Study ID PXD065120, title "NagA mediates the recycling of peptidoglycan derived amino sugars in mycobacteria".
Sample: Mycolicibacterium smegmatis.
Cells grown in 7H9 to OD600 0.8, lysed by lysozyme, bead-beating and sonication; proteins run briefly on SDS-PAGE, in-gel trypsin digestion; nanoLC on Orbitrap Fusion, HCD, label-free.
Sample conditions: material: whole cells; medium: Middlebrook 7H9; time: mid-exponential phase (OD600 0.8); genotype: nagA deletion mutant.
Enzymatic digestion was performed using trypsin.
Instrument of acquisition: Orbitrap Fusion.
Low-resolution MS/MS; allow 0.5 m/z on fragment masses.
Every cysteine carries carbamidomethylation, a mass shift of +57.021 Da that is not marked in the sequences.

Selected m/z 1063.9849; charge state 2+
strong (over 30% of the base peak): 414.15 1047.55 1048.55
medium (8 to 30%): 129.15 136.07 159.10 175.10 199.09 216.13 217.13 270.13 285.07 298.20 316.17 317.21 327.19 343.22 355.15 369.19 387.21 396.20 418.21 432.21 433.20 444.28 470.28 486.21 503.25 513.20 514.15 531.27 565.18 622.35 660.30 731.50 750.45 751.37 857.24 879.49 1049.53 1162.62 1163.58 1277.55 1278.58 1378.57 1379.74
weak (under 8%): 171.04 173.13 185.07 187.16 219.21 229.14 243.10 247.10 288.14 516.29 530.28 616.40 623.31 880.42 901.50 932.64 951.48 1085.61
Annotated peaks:
175.10,y1
199.09,b3-NH3
216.13,b3
229.14,y2-NH3
285.07,b4-H2O
317.21,y3
414.15,b5-H2O
418.21,y4
432.21,b5
433.20,b5 isotope
503.25,a6
513.20,b6-H2O
531.27,b6
622.35,y6
623.31,y6 isotope
660.30,b7-H2O
731.50,b8-H2O
750.45,y8
879.49,y9
880.42,y9 isotope
932.64,y10-H2O
1047.55,y11
1048.55,y11 isotope
1162.62,y12
1163.58,y12 isotope
1277.55,y13
1278.58,y13 isotope
1378.57,y14
Rank 1: SGASEVFATDDPAEGAGFTAAR
Reliability: 99%
Runners-up: none
Modified residues: none
Formula: C90H135N25O35
Monoisotopic mass: 2125.9552 Da
Mass error: +0.0 ppm
Share of listed intensity explained: 60%
Bonds covered: 13 of 21
Species: Mycolicibacterium smegmatis
Observed mass: 2125.955 Da
Order not shown by the fragments: S1-A3, S4-E5, F7-A8, P12-A13, G15-A16, G17-F18